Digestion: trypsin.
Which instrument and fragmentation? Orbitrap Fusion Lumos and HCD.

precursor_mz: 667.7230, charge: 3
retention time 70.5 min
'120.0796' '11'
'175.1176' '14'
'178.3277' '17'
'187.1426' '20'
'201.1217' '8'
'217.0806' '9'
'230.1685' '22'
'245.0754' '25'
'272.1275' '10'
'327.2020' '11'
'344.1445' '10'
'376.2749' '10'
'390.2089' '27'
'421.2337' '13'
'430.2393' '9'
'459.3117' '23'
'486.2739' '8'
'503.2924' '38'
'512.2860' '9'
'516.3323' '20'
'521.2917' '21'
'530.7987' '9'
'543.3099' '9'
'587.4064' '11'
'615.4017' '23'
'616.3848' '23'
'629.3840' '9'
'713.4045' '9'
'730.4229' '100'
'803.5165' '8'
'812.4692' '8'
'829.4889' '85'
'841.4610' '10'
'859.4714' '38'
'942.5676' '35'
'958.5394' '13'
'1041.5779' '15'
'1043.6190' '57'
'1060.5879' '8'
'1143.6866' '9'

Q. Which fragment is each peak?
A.
175.12  y1
390.21  y3
503.29  y4
829.49  y7
942.57  y8
1043.62  y9
459.31  b2
516.33  b3
615.40  b4
730.42  b5
859.47  b6
430.24  b6++
958.54  b7
713.40  b5-NH3
841.46  b6-H2O
421.23  b6-H2O++
1041.58  b8-H2O
521.29  b8-H2O++
587.41  a4
201.12  int(VT)
217.08  int(DE-CO)
245.08  int(DE)
327.20  int(IVN)
344.14  int(VDE)
629.38  int(K[+229.1629]GVD)
230.17  cleaved tag

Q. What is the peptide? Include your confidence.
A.
#1 TK[+229.1629]GVDEVTIVNILTNR - near certain

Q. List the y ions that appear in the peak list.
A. y1, y3, y4, y7, y8 and y9.